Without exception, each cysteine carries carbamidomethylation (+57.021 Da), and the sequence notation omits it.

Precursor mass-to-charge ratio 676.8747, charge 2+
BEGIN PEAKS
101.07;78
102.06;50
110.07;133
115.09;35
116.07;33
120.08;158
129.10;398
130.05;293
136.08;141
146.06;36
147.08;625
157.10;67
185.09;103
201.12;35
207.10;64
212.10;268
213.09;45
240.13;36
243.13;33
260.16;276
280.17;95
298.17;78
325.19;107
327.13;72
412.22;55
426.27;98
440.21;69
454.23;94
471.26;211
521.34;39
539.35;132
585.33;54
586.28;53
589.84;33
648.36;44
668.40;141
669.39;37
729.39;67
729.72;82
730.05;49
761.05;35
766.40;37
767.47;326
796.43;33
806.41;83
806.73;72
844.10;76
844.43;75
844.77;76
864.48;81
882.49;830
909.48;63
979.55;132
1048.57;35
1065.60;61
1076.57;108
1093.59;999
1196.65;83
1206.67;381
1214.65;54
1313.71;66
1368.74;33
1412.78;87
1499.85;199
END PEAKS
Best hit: SPLKLEVDPNIQ
Probability correct: 0.99
Formula: C60H101N15O20
Calculated mass: 1351.7347 Da
Mass error: +0.1 ppm
Bond coverage: 10 of 11
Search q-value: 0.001
Source protein: Keratin, type II cytoskeletal 8 (Krt8, P11679)
Observed mass: 1351.735 Da
Ions assigned: 101.07 (imm Q), 102.06 (imm E), 130.05 (y1-NH3+), 147.08 (y1+), 157.10 (a2+), 185.09 (b2+), 212.10 (int(PN)), 213.09 (int(DP)), 243.13 (y2-NH3+), 260.16 (y2+), 280.17 (b3-H2O+), 298.17 (b3+), 325.19 (int(PNI)), 327.13 (int(DPN)), 426.27 (b4+), 440.21 (int(DPNI)), 454.23 (y4-NH3+), 471.26 (y4+), 521.34 (b5-H2O+), 539.35 (b5+), 586.28 (y5+), 668.40 (b6+), 767.47 (b7+), 864.48 (b8-H2O+), 882.49 (b8+), 979.55 (b9+), 1076.57 (b10-NH3+), 1093.59 (b10+), 1206.67 (b11+)

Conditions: The material is from Mus musculus. Protease digestion: not performed. The instrument in this experiment was Q Exactive.